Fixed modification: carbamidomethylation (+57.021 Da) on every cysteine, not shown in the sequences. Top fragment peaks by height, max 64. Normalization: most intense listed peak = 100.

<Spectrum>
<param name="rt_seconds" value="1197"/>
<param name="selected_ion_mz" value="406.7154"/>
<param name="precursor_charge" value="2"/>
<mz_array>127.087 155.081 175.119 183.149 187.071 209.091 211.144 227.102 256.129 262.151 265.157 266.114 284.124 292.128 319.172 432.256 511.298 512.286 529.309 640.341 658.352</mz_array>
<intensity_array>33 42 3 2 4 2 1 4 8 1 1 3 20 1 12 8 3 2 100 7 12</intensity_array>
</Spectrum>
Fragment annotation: 127.087 a2, 155.081 b2, 175.119 y1, 183.149 internal PL-28, 209.091 internal PE-18, 211.144 internal PL, 227.102 internal PE, 256.129 a3, 262.151 y2, 265.157 y5^2, 266.114 b3-18, 284.124 b3, 319.172 y3, 432.256 y4, 511.298 y5-18, 512.286 y5-17, 529.309 y5, 640.341 y6-18, 658.352 y6
Matches:
* GPEPLGSR 99%
PTMs: none
Calculated monoisotopic mass: 811.4188 Da
Error: -3.2 ppm
Matched intensity: 98%
Organism: Homo sapiens
Residues the ladder does not order: G1-P2

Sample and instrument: The sample originates from Homo sapiens. Cleaved with trypsin. Acquired with HCD fragmentation.